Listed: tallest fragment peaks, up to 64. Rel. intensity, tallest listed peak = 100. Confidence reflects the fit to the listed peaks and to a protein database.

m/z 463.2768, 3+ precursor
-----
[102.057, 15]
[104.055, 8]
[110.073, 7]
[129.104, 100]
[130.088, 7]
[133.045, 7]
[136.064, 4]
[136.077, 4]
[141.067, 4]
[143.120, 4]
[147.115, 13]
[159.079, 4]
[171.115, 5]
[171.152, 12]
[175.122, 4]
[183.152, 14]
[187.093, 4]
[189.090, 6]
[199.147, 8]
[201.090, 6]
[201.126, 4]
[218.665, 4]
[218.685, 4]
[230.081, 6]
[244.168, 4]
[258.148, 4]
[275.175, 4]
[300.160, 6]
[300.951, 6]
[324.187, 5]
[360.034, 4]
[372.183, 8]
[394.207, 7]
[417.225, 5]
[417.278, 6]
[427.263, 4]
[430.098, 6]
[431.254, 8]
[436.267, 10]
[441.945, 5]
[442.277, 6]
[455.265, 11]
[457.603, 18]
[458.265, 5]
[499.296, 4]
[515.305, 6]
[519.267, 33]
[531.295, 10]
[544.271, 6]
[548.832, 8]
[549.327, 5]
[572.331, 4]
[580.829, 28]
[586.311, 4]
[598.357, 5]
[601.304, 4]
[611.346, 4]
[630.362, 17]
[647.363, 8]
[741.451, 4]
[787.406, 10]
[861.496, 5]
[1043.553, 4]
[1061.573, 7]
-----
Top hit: KVVAETLKPM(+15.99)QK
Est. probability: 99%
Runners-up: -
Chemical formula: C61H110N16O18S
Calculated mass: 1386.7905 Da
Bonds covered: 8 of 11
Protein: Glutamate racemase (racE, A0AAW9K1Q4)
Residues: 163-174
Precursor neutral mass: 1386.809 Da
Order taken from the database: A4-E5, T6-L7, P9-M10
Assigned peaks: {"102.06": "imm E", "104.06": "imm M", "129.10": "y1-18", "130.09": "y1-17", "147.12": "y1", "258.15": "y2-17", "275.18": "y2", "300.16": "int VAE", "324.19": "y5(2+)", "431.25": "y7(2+)", "441.95": "parent-64(3+)", "442.28": "parent-64(3+) iso1", "455.27": "y4-64", "457.60": "parent-17(3+)", "499.30": "y9-64(2+)", "519.27": "y4", "531.30": "y9(2+)", "548.83": "y10-64(2+)", "580.83": "y10(2+)", "611.35": "b6-17", "630.36": "y11(2+)", "647.36": "y5", "861.50": "y7", "1061.57": "y9"}

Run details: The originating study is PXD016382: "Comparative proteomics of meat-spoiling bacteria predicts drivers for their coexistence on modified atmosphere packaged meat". Conditions of this sample: material: bacterial cells; medium: meat simulation medium; time: exponential growth phase. Proteins were subjected to digestion with trypsin. The instrument in this experiment was Q Exactive HF-X; ions were fragmented by HCD.